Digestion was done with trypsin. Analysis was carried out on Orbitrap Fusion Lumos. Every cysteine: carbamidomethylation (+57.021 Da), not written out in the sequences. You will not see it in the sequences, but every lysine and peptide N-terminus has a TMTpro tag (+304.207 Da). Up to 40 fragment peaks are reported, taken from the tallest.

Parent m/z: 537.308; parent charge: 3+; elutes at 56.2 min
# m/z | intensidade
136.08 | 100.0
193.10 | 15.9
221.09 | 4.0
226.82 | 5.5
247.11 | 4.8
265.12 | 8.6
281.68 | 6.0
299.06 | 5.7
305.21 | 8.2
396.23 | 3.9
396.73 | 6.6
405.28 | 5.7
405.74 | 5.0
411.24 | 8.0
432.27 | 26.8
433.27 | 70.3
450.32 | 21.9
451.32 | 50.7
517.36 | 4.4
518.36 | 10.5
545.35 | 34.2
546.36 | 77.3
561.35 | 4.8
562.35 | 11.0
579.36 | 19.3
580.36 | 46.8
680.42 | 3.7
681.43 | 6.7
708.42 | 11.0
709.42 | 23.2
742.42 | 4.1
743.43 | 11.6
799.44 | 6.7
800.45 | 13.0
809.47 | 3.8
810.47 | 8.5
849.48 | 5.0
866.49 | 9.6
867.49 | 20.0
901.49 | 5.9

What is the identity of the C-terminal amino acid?
Lysine, symbol K.

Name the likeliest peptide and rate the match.
1. QLYTGYEK (high, 99%)

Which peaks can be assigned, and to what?
451.32 y1
580.36 y2
743.43 y3
800.45 y4
901.49 y5
433.27 b1
546.36 b2
709.42 b3
810.47 b4
867.49 b5
562.35 y2-H2O
281.68 y2-H2O++
849.48 b5-H2O
405.28 a1
518.36 a2
681.43 a3
193.10 internal GY-CO
221.09 internal GY
247.11 internal YT-H2O
265.12 internal YT
136.08 immonium Y
305.21 tag ion

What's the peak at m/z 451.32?
Peak m/z 451.32 -> y1: the last residue (K), charge 1+.

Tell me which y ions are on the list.
y1, y2, y3, y4 and y5.

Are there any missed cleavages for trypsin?
Count: 0.

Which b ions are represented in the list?
b1, b2, b3, b4 and b5.